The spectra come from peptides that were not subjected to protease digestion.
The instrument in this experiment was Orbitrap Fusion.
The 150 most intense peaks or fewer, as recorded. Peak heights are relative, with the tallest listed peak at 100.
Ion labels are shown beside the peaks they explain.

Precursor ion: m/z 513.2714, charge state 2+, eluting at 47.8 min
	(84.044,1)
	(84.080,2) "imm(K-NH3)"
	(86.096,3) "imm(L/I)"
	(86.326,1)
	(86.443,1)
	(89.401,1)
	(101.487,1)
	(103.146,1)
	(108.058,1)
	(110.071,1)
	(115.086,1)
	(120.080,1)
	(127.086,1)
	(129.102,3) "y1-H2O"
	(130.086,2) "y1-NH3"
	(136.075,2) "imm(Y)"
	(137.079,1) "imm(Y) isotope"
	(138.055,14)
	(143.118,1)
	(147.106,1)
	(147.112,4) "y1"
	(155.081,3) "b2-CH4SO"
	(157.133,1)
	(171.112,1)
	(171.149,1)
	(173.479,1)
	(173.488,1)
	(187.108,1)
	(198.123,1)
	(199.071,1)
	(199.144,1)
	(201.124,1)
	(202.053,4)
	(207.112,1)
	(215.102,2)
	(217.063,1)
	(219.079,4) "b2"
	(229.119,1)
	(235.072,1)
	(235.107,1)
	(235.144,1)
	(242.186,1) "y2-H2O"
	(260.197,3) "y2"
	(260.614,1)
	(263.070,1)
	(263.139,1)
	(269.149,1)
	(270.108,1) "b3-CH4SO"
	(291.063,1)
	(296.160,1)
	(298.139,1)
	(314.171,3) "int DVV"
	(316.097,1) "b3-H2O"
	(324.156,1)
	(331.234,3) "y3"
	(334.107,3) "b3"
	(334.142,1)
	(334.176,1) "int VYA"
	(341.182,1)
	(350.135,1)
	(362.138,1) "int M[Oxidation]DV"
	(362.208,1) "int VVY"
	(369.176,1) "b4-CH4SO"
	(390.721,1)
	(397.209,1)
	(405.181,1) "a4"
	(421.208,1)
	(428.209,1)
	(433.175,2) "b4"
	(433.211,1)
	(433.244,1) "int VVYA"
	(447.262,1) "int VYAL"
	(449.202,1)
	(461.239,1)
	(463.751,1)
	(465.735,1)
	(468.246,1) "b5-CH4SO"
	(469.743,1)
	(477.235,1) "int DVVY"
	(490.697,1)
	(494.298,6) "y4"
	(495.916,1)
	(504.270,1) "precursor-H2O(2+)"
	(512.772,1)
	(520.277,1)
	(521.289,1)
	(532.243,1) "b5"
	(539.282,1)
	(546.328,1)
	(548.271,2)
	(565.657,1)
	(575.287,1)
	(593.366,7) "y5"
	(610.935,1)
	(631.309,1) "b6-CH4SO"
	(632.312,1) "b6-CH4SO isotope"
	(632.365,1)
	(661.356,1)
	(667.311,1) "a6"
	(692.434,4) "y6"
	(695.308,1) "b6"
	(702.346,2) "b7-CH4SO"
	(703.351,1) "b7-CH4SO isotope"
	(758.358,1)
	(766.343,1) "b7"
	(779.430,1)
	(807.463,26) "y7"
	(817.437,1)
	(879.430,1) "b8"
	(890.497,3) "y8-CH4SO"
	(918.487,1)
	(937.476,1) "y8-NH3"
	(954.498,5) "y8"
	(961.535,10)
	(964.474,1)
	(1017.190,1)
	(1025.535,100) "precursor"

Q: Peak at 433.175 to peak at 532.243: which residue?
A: Taking the difference yields 99.068, in agreement with valine (V), residue mass 99.068.

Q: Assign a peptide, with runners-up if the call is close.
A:
- AM[Oxidation]DVVYALK: near certain

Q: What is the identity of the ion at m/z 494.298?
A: Identity of m/z 494.298: y4 - the last 4 residues (YALK), charge 1+.

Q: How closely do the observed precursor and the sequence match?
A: The computed m/z is 513.2704; the error is therefore +1.9 ppm.